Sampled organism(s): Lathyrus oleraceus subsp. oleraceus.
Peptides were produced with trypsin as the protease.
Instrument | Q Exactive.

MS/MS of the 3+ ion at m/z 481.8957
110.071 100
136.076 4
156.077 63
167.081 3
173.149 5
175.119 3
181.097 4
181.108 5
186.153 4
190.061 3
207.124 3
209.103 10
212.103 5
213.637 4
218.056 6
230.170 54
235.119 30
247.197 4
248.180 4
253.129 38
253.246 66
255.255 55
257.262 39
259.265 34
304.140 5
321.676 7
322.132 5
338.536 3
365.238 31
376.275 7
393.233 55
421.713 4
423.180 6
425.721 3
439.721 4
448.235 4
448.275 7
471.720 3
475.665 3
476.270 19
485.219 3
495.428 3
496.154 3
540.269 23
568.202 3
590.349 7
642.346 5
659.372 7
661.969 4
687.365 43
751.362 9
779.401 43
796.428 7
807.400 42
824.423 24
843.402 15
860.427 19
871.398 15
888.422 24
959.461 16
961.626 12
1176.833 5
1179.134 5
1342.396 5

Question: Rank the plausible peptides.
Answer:
#1 [TMT6plex]-YM[Oxidation]PNHAMTPH (very high, 99%)

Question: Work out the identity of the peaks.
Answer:
m/z 110.071: imm. H
m/z 136.076: imm. Y
m/z 156.077: y1
m/z 230.170: intact tag
m/z 235.119: y2-H2O
m/z 253.129: y2
m/z 365.238: a1
m/z 393.233: b1
m/z 471.720: b6-NH3++
m/z 476.270: b2-CH4SO
m/z 485.219: y4
m/z 540.269: b2
m/z 687.365: b4-CH4SO
m/z 751.362: b4
m/z 824.423: b5-CH4SO
m/z 860.427: a5
m/z 871.398: b5-NH3
m/z 888.422: b5
m/z 959.461: b6

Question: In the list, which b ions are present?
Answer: b1, b2, b4, b5 and b6.

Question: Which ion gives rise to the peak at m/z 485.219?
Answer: m/z 485.219, ion y4, the last 4 residues (MTPH), charge 1+.

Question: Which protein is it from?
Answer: Formate dehydrogenase, mitochondrial (KIW84_011479, A0A9D5BF15, Pisum sativum), residues 322 to 331; the same sequence is also encoded elsewhere (other genes: 1).